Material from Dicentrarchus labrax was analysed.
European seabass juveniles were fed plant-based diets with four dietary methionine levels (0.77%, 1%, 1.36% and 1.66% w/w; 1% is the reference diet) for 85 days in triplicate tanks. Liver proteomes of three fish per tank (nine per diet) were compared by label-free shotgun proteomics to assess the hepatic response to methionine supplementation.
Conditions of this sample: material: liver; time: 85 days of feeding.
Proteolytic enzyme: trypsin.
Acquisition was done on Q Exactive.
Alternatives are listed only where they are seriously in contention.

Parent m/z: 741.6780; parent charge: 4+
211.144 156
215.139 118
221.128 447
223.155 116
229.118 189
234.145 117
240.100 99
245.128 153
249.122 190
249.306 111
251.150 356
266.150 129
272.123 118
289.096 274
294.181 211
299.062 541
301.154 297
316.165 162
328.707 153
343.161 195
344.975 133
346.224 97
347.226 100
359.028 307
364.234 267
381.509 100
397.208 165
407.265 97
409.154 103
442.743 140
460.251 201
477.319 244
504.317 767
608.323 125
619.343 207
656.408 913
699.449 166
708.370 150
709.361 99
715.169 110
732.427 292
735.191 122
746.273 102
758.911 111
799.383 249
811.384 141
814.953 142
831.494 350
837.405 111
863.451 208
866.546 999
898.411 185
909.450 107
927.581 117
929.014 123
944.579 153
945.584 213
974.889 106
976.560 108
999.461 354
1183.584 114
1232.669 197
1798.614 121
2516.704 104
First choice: HLILPEKYPPPTELLDLQPLPVTALR
How sure: probable
Other possibilities: none found
Modifications: none; Molecular formula: C140H227N33O37; Theoretical neutral mass: 2962.6896 Da; Mass error: -2.2 ppm; Source protein: U5 small nuclear ribonucleoprotein 200 kDa helicase (snrnp200, A0A8C4EB94); Protein's organism: Dicentrarchus labrax; Measured neutral mass: 2962.683 Da; Order not fixed by the main ion series: H1-L2, P5-L14, L15-D16, L17-Q18, P19-L20, P21-R26
Ion assignments:
a(2): 223.155
b(2): 251.150
y(6)++: 328.707
b(3)-H2O: 346.224
b(3): 364.234
b(4): 477.319
y(6): 656.408
b(14)++: 814.953
y(8): 866.546
b(16)++: 929.014
b(8)-H2O: 976.560
Looks chimeric with: TFC[Carbamidomethyl]QLVLDPIFK/2 at m/z 740.90, with b(2) 249.122, y(2) 294.181, y(3) 407.265, b(3) 409.154, y(4) 504.317, y(5) 619.343, y(6) 732.427, y(7) 831.494, y(8) 944.579, y(10) 1232.669